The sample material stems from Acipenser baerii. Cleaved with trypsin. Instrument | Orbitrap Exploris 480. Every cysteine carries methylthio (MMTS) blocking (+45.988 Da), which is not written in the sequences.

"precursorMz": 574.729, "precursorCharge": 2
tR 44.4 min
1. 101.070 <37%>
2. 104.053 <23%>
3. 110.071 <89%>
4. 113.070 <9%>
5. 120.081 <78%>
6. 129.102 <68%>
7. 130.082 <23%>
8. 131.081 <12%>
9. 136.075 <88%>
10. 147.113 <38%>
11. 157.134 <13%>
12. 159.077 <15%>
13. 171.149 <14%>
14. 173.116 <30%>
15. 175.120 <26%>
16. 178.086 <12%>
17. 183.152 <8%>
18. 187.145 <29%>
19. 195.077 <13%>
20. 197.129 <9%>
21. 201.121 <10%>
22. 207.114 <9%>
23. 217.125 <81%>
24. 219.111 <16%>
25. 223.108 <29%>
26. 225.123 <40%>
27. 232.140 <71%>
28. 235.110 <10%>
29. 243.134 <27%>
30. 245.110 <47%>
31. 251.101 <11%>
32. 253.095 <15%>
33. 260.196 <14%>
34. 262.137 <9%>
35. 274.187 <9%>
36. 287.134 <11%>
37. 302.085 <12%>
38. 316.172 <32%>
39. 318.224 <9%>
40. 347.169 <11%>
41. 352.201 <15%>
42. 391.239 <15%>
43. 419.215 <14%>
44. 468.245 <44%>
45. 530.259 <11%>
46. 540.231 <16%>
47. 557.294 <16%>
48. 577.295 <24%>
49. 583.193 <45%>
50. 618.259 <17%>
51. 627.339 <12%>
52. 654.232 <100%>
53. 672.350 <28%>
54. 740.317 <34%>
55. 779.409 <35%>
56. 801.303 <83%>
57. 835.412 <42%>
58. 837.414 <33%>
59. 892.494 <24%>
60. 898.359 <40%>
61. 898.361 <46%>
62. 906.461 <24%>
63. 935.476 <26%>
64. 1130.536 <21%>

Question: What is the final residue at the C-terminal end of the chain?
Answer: Arginine [R].

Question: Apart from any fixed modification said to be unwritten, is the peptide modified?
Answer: Yes, the peptide has deamidation on N8.

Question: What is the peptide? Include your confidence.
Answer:
- YSPFASCN(+0.98)GR [very high]

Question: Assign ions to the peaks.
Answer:
ion	m/z
imm F	120.081
imm Y	136.075
y1	175.120
a2	223.108
y2	232.140
b2	251.101
y3	347.169
y5	583.193
y6	654.232
y7	801.303
y8	898.359

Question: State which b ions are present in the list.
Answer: b2.

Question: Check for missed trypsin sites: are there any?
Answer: No, none.

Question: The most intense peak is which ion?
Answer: That's y6 at m/z 654.232, in other words the last 6 residues (ASCNGR), charge 1+.